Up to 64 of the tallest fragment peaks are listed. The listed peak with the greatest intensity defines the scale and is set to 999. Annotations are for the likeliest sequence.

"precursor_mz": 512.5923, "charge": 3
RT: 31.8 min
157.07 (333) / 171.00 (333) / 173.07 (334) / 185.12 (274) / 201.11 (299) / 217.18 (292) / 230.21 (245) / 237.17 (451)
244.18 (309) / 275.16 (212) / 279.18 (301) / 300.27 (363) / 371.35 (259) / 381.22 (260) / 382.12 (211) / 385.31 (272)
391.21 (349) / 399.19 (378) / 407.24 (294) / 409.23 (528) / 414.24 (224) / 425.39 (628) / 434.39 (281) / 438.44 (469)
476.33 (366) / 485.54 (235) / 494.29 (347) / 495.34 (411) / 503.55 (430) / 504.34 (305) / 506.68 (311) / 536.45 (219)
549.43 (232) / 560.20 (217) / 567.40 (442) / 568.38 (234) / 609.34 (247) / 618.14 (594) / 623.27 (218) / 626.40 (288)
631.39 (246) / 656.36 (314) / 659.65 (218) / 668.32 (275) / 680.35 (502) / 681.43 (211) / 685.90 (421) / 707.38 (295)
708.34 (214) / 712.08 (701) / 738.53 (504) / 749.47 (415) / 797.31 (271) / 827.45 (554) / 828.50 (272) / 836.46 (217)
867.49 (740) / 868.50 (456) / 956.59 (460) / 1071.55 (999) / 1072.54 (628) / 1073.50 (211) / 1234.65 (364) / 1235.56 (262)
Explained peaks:
- 1071.55: y8
- 712.08: y11²⁺
- 1072.54: y8 M+1
- 618.14: y9²⁺
- 827.45: y6
- 680.35: y5
- 438.44: y3
- 956.59: y7
- 567.40: y4
- 476.33: b8-H2O²⁺
- 1234.65: y9
- 506.68: precursor-H2O³⁺
- 201.11: b2
- 668.32: y10²⁺
- 828.50: y6 M+1
- 1235.56: y9 M+1
- 631.39: b10²⁺
- 485.54: b8²⁺
- 414.24: y6²⁺
- 536.45: y8²⁺
- 275.16: y2
- 681.43: y5 M+1
Leading candidate: LSTYDEFIEYKK
Reliability: very high, 99%
PTMs: none; Molecular formula: C72H106N14O23; Calculated mass: 1534.7555 Da; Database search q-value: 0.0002; Neutral mass: 1534.755 Da

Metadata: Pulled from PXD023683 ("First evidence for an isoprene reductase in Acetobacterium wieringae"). The sample: organism: enrichment culture (Acetobacterium wieringae and Comamonas sp.); material: cells; medium: H2/bicarbonate minimal medium; treatment: isoprene; time: 10 days. The proteins underwent trypsin digestion. Fragmentation: HCD; instrument: Orbitrap Fusion Lumos. Low-resolution MS/MS; allow 0.5 m/z on fragment masses.